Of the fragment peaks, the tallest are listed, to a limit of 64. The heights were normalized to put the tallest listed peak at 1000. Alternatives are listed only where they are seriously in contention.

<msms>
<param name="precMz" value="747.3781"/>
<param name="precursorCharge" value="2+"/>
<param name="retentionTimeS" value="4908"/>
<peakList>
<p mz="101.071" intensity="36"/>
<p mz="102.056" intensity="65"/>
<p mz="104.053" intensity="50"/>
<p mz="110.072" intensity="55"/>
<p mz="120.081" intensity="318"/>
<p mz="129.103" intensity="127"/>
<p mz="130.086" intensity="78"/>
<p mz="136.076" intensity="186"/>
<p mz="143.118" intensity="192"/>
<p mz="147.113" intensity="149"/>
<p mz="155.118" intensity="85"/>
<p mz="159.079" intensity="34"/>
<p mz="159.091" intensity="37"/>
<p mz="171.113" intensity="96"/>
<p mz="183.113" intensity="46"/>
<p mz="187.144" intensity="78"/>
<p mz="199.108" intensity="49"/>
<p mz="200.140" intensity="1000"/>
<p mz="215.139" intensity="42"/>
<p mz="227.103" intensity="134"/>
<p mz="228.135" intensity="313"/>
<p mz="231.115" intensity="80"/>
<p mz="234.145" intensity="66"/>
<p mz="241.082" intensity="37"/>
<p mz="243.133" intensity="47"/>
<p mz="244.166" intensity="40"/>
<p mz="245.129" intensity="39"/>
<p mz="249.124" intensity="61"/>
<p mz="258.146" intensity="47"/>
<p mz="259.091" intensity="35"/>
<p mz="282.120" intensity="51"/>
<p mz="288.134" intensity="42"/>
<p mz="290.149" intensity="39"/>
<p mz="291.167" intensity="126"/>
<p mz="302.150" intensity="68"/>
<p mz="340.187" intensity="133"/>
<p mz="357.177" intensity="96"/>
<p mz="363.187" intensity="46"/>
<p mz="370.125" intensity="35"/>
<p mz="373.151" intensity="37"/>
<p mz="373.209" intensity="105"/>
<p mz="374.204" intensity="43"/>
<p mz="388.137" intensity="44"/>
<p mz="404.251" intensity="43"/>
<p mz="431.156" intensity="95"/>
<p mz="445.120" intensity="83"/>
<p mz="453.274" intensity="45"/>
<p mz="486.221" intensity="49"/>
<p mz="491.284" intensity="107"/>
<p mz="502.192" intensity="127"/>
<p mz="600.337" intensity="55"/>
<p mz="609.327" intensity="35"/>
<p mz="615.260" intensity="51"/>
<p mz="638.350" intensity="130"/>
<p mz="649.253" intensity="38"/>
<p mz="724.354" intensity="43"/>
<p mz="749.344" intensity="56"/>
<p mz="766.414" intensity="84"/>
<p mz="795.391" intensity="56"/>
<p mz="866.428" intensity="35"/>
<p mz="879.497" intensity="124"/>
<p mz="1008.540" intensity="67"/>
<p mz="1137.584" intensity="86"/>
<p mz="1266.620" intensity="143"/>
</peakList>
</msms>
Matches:
1) [+57.0215]-GLEEELQFSLGSK | 70%
Explained peaks: 101.07: Imm-Q, 102.06: Imm-E, 120.08: Imm-F, 129.10: y1-H2O, 130.09: y1-NH3, 143.12: internal-LG-CO, 147.11: y1, 171.11: internal-LG, 200.14: a2, 215.14: internal-LE-CO, 228.14: b2, 234.15: y2, 241.08: internal-EE-H2O, 243.13: internal-LE, 258.15: internal-SLG, 259.09: internal-EE, 291.17: y3, 357.18: b3, 370.13: internal-EEE-H2O, 388.14: internal-EEE, 404.25: y4, 486.22: b4, 491.28: y5, 615.26: b5, 638.35: y6, 766.41: y7, 879.50: y8, 1008.54: y9, 1137.58: y10, 1266.62: y11

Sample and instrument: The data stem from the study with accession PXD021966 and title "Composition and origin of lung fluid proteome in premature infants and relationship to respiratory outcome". The sample is from Homo sapiens. Global proteomics of tracheal aspirate and plasma from intubated extremely premature infants with lung injury, to find the composition and origin of lung fluid proteins and candidate biomarkers of later respiratory outcome. This deposit contains tracheal aspirate and plasma runs from different infants. Experimental condition: material: blood plasma; clinical group: intubated premature infant with lung injury. The enzyme used for digestion was trypsin. MS2 spectra: HCD, acquired on Q Exactive.